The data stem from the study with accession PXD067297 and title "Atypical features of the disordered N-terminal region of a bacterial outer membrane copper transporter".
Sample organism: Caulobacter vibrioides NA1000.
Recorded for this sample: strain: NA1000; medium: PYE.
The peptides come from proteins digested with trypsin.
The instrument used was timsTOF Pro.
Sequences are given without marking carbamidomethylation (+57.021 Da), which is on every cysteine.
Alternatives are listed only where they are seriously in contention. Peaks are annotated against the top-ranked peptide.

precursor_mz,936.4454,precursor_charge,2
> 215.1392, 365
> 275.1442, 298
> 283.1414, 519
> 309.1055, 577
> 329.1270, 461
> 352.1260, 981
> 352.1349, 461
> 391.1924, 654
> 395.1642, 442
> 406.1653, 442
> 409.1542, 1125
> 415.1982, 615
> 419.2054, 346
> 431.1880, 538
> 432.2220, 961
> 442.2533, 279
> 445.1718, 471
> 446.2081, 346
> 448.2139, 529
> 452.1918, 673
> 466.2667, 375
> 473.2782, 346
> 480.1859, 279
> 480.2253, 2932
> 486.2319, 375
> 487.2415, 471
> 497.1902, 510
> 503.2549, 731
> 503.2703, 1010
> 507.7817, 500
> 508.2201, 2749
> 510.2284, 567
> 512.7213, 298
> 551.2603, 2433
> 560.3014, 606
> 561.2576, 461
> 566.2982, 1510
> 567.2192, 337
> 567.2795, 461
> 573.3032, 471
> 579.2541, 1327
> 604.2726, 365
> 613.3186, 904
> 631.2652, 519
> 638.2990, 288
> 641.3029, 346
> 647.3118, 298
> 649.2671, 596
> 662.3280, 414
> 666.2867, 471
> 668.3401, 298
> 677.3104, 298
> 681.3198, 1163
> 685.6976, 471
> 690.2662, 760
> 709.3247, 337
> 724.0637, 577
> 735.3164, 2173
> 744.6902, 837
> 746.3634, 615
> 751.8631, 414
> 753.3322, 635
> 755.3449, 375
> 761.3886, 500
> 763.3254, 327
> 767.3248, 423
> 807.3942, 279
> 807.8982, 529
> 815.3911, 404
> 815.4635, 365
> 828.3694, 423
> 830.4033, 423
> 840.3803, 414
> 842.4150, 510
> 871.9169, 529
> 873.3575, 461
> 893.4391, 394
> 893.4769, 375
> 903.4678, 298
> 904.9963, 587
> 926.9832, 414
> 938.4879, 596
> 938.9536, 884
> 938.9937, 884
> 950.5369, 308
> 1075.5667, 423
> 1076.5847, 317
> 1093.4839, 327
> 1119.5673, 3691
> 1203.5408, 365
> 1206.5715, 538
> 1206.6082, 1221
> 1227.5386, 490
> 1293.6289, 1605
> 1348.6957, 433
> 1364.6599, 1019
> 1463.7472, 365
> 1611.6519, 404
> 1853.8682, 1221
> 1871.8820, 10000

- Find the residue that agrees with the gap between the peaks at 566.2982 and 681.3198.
  Observed difference: 115.0216. Matching residue: aspartate (D). Residue mass: 115.0269.

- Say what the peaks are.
  352.1349 → b(3)
409.1542 → b(4)
480.2253 → a(5)
503.2549 → y(8)-17^2
508.2201 → b(5)
551.2603 → a(6)
561.2576 → b(6)-18
566.2982 → y(4)
579.2541 → b(6)
638.2990 → a(7)
647.3118 → y(11)^2
666.2867 → b(7)
681.3198 → y(5)
735.3164 → b(8)-18
751.8631 → y(14)-18^2
753.3322 → b(8)
842.4150 → y(15)^2
893.4769 → y(7)
1119.5673 → y(9)
1206.6082 → y(10)
1293.6289 → y(11)
1364.6599 → y(12)
1463.7472 → y(13)
1871.8820 → precursor

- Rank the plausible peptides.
  #1 MGYGVASSPELVDYLDR (confident)

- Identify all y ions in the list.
  y4, y5, y7, y9, y10, y11, y12, y13 and y15.

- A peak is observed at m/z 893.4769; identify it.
  m/z 893.4769, ion y(7), the last 7 residues (LVDYLDR), charge 1+.